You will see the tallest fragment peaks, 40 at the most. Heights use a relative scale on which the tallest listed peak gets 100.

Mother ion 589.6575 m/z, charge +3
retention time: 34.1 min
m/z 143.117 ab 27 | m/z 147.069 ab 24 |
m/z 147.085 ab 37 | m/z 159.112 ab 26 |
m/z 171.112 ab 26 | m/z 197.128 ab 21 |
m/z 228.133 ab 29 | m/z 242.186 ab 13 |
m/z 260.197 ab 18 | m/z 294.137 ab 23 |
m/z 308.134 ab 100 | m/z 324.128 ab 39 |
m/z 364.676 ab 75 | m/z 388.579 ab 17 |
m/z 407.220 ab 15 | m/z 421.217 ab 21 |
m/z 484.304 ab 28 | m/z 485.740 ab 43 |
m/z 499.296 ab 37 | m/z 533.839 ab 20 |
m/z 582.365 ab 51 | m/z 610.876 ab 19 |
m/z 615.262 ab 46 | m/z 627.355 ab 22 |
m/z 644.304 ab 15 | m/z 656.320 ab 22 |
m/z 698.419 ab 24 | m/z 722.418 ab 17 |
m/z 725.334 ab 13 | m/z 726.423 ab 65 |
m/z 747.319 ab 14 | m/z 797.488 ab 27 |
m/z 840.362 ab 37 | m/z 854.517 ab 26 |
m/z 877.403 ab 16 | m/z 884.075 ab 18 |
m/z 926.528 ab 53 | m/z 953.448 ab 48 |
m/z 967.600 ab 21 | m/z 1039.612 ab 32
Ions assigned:
internal-PV: 197.13
y2-H2O: 242.19
y2: 260.20
b5^2: 308.13
b2: 324.13
b6^2: 364.68
b7^2: 421.22
b8^2: 485.74
b5: 615.26
b12^2: 656.32
y7: 698.42
y14^2: 722.42
y8: 797.49
y9: 926.53
y10: 1039.61
Best match: H(cam)EPGHLIEVNAGPVLK (45%); else (cam)-HEPGHLIEVNAGPVLK (20%); else HE(cam)PGHLIEVNAGPVLK (10%); else anything else (25%)
The peaks do not settle the modification site.
Precursor neutral mass: 1765.951 Da

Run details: Sample origin: Mycolicibacterium smegmatis. Sample details: material: cells; genotype: ApeB-FLAG; treatment: anhydrotetracycline induction; dose: 10 ng/mL anhydrotetracycline; time: stationary phase (24 h); medium: Middlebrook 7H9 with 0.2% glycerol and 0.05% Tween 80; extract: anti-FLAG immunoprecipitation eluate. Enzyme used for proteolysis: trypsin. Which instrument and fragmentation? Orbitrap Fusion Lumos and HCD.